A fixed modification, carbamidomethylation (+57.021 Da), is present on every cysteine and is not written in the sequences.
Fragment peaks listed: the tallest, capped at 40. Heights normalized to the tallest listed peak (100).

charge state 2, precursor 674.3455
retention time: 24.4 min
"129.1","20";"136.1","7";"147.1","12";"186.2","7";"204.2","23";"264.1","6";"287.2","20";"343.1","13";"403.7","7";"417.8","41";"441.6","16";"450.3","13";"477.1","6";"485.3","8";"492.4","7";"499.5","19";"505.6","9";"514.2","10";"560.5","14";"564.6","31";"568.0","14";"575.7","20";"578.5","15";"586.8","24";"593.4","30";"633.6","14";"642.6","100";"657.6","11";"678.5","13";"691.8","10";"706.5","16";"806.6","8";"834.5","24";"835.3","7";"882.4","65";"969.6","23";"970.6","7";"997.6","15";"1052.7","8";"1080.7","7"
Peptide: ADRLHIQYM[Oxidation]GK
Chance of being right: 0.99
Mods: oxidation on M9; Monoisotopic mass: 1346.6765 Da; Matched intensity: 54%; Cleavages seen: 7 of 10; Taxon: Fusarium oxysporum
Assignments: 129.1 y1-H2O | 136.1 immonium Y | 147.1 y1 | 186.2 y2-H2O | 204.2 y2 | 343.1 b3 | 417.8 b7²⁺ | 499.5 b8²⁺ | 514.2 y4 | 593.4 b5 | 642.6 y5 | 678.5 a6 | 706.5 b6 | 806.6 a7 | 834.5 b7 | 835.3 b7 isotope | 969.6 a8 | 997.6 b8

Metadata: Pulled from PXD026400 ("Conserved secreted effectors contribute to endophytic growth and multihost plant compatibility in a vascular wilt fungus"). Sample from Fusarium oxysporum f. sp. lycopersici 4287. Sample conditions: strain: 4287; extract: secreted proteins, 3 kDa cutoff concentrate, in-gel trypsin digest. Protein cleavage by trypsin. The instrument in this experiment was LTQ Orbitrap Elite. Fragment masses are of low resolution, good to about 0.5 m/z.